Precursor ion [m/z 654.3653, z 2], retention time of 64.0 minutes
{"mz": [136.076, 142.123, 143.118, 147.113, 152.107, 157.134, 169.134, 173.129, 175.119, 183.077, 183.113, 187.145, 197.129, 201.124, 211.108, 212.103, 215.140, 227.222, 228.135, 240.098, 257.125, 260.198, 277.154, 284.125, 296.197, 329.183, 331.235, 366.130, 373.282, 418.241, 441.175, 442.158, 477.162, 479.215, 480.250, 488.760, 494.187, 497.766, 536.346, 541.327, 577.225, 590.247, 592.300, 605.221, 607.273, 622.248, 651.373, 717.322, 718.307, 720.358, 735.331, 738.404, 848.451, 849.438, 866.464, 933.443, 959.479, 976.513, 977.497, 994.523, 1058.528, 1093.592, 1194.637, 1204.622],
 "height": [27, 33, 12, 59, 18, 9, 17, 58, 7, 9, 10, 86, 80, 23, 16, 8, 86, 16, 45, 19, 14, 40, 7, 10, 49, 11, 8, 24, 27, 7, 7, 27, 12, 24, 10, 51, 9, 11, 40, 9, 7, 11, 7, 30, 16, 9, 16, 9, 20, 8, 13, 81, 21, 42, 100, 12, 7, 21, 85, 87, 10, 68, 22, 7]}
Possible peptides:
#1 LTVQQSDYLIK: 0.99
PTMs: none | Share of listed intensity explained: 76% | Cleavages seen: 10 of 10 | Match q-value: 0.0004 | Neutral mass: 1306.716 Da | Specificity: one end was not made by the enzyme | Residues whose order the peaks leave open: none
Fragment annotation: 147.113 (y1) | 260.198 (y2) | 373.282 (y3) | 536.346 (y4) | 651.373 (y5) | 738.404 (y6) | 866.464 (y7) | 994.523 (y8) | 497.766 (y8(2+)) | 1093.592 (y9) | 1194.637 (y10) | 215.140 (b2) | 848.451 (y7-H2O) | 849.438 (y7-NH3) | 976.513 (y8-H2O) | 977.497 (y8-NH3) | 488.760 (y8-H2O(2+)) | 197.129 (b2-H2O) | 296.197 (b3-H2O) | 187.145 (a2) | 173.129 (int. TV-CO) | 183.113 (int. TV-H2O) | 201.124 (int. TV) | 228.135 (int. VQ) | 257.125 (int. QQ) | 277.154 (int. YL) | 329.183 (int. TVQ) | 366.130 (int. SDY) | 479.215 (int. SDYL) | 494.187 (int. QSDY) | 136.076 (imm. Y)

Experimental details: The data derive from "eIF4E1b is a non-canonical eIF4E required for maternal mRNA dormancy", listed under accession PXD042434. The sample material stems from Danio rerio. The enzyme used for digestion was trypsin. The method of fragmentation was HCD.